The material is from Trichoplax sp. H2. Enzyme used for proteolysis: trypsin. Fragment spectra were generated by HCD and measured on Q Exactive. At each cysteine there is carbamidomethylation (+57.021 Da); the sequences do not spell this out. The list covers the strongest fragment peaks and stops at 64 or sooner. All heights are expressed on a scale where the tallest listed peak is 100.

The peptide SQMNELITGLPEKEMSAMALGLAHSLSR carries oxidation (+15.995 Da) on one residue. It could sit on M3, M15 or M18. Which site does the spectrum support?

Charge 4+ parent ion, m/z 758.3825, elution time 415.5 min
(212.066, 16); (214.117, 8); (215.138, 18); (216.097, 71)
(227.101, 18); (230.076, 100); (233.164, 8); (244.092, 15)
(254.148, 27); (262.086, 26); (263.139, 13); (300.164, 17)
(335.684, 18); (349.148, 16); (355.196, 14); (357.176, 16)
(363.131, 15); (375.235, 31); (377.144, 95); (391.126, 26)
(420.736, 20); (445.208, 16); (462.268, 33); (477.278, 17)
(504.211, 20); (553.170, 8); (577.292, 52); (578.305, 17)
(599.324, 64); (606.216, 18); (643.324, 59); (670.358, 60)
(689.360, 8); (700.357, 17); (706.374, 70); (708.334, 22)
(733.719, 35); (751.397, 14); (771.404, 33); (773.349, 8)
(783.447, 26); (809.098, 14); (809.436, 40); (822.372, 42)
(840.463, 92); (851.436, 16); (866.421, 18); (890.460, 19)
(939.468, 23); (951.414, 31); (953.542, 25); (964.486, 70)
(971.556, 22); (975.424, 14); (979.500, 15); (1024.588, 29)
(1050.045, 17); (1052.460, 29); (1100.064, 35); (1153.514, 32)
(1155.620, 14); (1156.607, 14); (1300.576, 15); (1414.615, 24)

Result: site M3, SQM(ox)NELITGLPEKEMSAMALGLAHSLSR. The ion evidence from y18(3+) at 643.324, y21(3+) at 733.719 and y18(2+) at 964.486 matches a modified M3 and not a modification on M15. M3 accounts for y18(3+) at 643.324, y21(3+) at 733.719 and y18(2+) at 964.486, which M18 cannot do.

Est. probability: 99%
Ion assignments:
mz,ion
215.138,internal IT
216.097,b2
227.101,internal PE
244.092,internal NE
262.086,internal M(ox)N
300.164,y5(2+)
335.684,y6(2+)
355.196,internal PEK
357.176,internal NEL
363.131,b3
375.235,y3
391.126,internal M(ox)NE
420.736,y8(2+)
462.268,y4
477.278,y9(2+)
504.211,internal M(ox)NEL
599.324,y5
606.216,b5
643.324,y18(3+)
670.358,y6
733.719,y21(3+)
771.404,y22(3+)
783.447,y7
809.098,y23(3+)
840.463,y8
851.436,y16(2+)
953.542,y9
964.486,y18(2+)
1024.588,y10
1100.064,y21(2+)
1155.620,y11
1156.607,y22(2+)